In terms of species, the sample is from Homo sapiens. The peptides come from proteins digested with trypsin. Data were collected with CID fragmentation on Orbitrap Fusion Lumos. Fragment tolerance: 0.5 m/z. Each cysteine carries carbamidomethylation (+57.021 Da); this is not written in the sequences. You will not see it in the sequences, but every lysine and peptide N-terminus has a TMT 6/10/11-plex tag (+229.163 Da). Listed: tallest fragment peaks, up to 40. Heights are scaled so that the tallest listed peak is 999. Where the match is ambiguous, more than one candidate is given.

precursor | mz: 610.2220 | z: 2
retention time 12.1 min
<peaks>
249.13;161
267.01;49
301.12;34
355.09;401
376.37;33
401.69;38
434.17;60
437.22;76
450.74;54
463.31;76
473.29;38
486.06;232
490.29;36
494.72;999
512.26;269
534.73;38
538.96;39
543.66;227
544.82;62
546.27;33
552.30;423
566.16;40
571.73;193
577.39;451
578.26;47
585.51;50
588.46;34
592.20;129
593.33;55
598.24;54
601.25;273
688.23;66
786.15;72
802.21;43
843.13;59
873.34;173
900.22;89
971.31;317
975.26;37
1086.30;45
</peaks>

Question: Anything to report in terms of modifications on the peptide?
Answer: Yes. Modification entry: phosphorylation on S3.

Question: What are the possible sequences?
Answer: {"MES[+79.9663]EGGADD": "99%"}

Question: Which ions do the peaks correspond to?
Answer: 249.13: y2 +DD; 434.17: y5 +GGA; 490.29: b2 +ME; 786.15: b4 +S[+79.9663]E; 843.13: b5 +G; 900.22: b6 +G; 971.31: b7 +A; 1086.30: b8 +D; 688.23: b4-98; 802.21: b6-98; 873.34: b7-98; 601.25: precursor-18^2

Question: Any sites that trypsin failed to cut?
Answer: Missed sites: 0.

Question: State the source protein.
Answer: Heterogeneous nuclear ribonucleoprotein C-like 3 (HNRNPCL3, B7ZW38), residues 238 to 246 (shared; other genes: 1).

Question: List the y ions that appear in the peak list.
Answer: y2 and y5.

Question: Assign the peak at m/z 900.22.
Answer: The signal at m/z 900.22 is annotated b6: the first 6 residues (MESEGG), charge 1+.